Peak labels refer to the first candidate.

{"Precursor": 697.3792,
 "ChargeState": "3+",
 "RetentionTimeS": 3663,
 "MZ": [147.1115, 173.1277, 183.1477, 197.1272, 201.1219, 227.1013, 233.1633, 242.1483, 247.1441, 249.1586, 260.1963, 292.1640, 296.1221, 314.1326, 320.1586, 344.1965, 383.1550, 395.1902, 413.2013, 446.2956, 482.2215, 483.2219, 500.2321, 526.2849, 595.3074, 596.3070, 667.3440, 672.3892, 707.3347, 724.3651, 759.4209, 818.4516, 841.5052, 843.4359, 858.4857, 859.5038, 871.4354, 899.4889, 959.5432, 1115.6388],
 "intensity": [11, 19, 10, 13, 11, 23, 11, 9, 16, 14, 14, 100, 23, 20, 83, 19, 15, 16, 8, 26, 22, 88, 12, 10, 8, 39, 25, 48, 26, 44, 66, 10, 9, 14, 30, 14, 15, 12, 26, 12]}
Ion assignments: y1 = 147.1115, y2 = 260.1963, y4 = 446.2956, y6 = 672.3892, y7 = 759.4209, y8 = 858.4857, y9 = 959.5432, b2 = 320.1586, b3 = 483.2219, b4 = 596.3070, b5 = 667.3440, b6 = 724.3651, b7 = 871.4354, a2 = 292.1640, a7 = 843.4359, TV-28 internal = 173.1277, TV internal = 201.1219, PE internal = 227.1013, IAG internal = 242.1483, SPE-18 internal = 296.1221, SPE internal = 314.1326, VSPE internal = 413.2013, PESVL internal = 526.2849
Shortlist:
#1 [+57.0215]-VYYIAGFFLTVSPESVLK (fair)
Observed mass: 2089.116 Da

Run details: Conditions of this sample: genotype: wild type. For digestion, trypsin was used. Fragmentation method: HCD.